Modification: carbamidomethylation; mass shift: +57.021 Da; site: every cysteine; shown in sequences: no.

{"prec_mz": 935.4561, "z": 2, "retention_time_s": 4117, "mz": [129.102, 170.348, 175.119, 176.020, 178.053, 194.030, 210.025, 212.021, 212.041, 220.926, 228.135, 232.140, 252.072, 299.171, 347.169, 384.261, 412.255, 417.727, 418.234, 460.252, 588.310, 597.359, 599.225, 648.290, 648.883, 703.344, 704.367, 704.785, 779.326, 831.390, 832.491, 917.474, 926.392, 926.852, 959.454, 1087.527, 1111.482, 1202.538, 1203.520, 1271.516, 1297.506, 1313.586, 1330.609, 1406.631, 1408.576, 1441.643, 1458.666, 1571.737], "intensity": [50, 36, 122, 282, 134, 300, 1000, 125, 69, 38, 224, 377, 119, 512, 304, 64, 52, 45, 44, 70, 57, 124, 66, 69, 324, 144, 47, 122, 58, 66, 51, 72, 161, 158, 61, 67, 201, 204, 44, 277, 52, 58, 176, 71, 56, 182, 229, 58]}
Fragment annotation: 175.119 is y1 | 232.140 is y2 | 347.169 is y3 | 460.252 is y4 | 588.310 is y5 | 703.344 is y6 | 831.390 is y7 | 959.454 is y8 | 1087.527 is y9 | 1202.538 is y10 | 1330.609 is y11 | 1458.666 is y12 | 1571.737 is y13 | 228.135 is b2 | 299.171 is b3 | 412.255 is b4 | 1313.586 is y11-NH3 | 1441.643 is y12-NH3 | 384.261 is a4
Assignment: LNAIQQDQQQDQLN[Deamidated]GR - 0.99
Calculated mass: 1868.8977 Da; Precursor error: -0.0 ppm; Share of listed intensity explained: 42%; Bonds covered: 14 of 15; Protein's organism: Drosophila melanogaster; Precursor neutral mass: 1868.898 Da

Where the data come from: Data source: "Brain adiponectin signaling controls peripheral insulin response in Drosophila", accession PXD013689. The sample analysed here came from Drosophila melanogaster. Anti-Myc µMACS immunoprecipitation from whole larval lysate, SDS elution, trypsin digestion, nanoLC-MS/MS on EASY-nLC 1000 with Q Exactive Plus; Mascot/Proline identification, spectral-count quantification with an edgeR negative-binomial test. Proteolytic enzyme: trypsin.